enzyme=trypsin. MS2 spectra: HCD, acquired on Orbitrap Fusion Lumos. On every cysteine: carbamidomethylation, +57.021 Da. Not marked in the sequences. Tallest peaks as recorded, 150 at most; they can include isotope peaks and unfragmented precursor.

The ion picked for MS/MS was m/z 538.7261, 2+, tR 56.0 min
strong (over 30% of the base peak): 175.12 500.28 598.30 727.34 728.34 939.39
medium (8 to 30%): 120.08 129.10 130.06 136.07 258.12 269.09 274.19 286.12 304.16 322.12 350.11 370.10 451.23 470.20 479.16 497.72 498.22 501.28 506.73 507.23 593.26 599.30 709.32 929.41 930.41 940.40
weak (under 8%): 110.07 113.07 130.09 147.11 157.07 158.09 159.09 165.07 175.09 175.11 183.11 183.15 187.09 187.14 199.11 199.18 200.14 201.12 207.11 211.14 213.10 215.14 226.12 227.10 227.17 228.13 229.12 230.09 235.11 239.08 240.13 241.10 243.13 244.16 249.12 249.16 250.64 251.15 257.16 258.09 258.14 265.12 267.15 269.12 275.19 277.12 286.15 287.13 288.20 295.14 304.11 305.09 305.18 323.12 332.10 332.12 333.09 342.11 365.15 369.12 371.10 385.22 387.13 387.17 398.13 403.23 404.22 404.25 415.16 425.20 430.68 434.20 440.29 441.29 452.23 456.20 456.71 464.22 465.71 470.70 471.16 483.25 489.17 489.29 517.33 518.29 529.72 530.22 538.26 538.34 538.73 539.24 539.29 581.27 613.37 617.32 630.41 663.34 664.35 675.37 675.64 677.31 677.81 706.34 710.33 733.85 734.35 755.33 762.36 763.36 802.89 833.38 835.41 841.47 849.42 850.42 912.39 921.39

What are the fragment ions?
175.12,y1 +R
304.16,y2 +E
451.23,y3 +F
598.30,y4 +F
727.34,y5 +E
929.41,y6 +W[Oxidation]
350.11,b2 +M[Oxidation]W[Oxidation]
479.16,b3 +E
158.09,y1-NH3
286.15,y2-H2O
287.13,y2-NH3
434.20,y3-NH3
581.27,y4-NH3
709.32,y5-H2O
456.20,y6-H2O^2
286.12,b2-CH4SO
332.10,b2-H2O
415.16,b3-CH4SO
322.12,a2
506.73,precursor-CH4SO^2
529.72,precursor-H2O^2
530.22,precursor-NH3^2
538.73,precursor^2
249.12,int(EF-CO)
267.15,int(FF-CO)
277.12,int(EF)
295.14,int(FF)
332.12,int(W[Oxidation]E)
120.08,Imm-F
159.09,Imm-W
323.12,a2 iso1
452.23,y3 iso1
456.71,y6-H2O^2 iso1
507.23,precursor-CH4SO^2 iso1
599.30,y4 iso1
710.33,y5-H2O iso1
728.34,y5 iso1
930.41,y6 iso1

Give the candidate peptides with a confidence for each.
M[Oxidation]W[Oxidation]EFFER - 90%